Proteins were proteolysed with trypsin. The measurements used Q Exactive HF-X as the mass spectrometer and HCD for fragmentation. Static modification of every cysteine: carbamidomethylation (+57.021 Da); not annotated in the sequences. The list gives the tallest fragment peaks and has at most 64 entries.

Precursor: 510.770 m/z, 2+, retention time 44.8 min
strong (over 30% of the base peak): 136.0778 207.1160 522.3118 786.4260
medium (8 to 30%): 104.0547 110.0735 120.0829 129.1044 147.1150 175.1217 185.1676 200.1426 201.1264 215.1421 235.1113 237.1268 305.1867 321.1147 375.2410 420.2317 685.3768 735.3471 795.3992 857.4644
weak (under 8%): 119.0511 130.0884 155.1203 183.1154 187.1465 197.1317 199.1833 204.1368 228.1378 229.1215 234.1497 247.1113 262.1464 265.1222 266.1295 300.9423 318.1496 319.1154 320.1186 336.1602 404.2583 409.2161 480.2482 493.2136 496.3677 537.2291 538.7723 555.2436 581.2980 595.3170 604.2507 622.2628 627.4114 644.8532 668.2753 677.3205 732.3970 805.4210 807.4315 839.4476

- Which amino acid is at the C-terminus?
  Arginine, symbol R.

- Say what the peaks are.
  175.1217: y1 +R | 375.2410: y3 +TV | 522.3118: y4 +F | 685.3768: y5 +Y | 786.4260: y6 +T | 857.4644: y7 +A | 235.1113: b2 +YA | 336.1602: b3 +T | 839.4476: y7-H2O | 420.2317: y7-H2O++ | 318.1496: b3-H2O | 207.1160: a2 | 183.1154: int TV-H2O | 201.1264: int TV | 237.1268: int TY-CO | 247.1113: int TY-H2O | 265.1222: int TY | 120.0829: imm. F | 136.0778: imm. Y

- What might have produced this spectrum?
  #1 YATYFTVR	99%

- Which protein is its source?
  DNA polymerase III PolC-type (polC, A0A1D2JQL0, Brochothrix thermosphacta), residues 1293 to 1300.